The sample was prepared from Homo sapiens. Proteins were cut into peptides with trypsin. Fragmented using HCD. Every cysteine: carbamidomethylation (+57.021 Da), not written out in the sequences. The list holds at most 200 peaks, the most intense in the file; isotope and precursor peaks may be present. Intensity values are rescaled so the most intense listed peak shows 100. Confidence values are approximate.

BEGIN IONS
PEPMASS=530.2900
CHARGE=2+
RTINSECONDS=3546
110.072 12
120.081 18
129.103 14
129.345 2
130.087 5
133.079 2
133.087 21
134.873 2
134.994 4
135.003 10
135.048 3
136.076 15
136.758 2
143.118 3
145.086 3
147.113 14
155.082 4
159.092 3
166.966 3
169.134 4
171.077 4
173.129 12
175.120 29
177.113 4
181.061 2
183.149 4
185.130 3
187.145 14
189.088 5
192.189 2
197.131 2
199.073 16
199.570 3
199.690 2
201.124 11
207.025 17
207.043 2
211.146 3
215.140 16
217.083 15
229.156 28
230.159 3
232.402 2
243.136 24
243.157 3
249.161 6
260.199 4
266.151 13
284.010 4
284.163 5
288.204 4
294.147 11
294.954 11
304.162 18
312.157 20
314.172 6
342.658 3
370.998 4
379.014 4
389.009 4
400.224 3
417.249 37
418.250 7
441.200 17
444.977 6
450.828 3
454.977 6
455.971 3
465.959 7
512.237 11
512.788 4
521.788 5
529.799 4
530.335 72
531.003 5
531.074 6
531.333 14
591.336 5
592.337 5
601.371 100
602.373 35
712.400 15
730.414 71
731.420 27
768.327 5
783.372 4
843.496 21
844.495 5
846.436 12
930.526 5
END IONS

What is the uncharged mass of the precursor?
Evaluating 2 × (m/z − 1.00728) gives 1058.565 Da.

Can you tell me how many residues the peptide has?
Peptide length = 9 residues.

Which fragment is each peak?
y(1) +R	175.120
y(2) +Q(deam)	304.162
y(3) +L	417.249
y(5) +AL	601.371
y(6) +E	730.414
y(7) +L	843.496
y(8) +S	930.526
b(2) +ES	217.083
y(3)-NH3	400.224
y(6)-H2O	712.400
b(2)-H2O	199.073
b(3)-H2O	312.157
b(4)-H2O	441.200
b(5)-H2O	512.237
a(2)	189.088
internal-SL-CO	173.129
internal-AL	185.130
internal-SL	201.124
internal-LE-CO	215.140
internal-LE	243.136
internal-LEA	314.172
y(3) isotope	418.250
y(5) isotope	602.373
y(6) isotope	731.420
y(7) isotope	844.495

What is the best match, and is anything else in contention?
#1 ESLEALLQ(deam)R (prob. 0.99)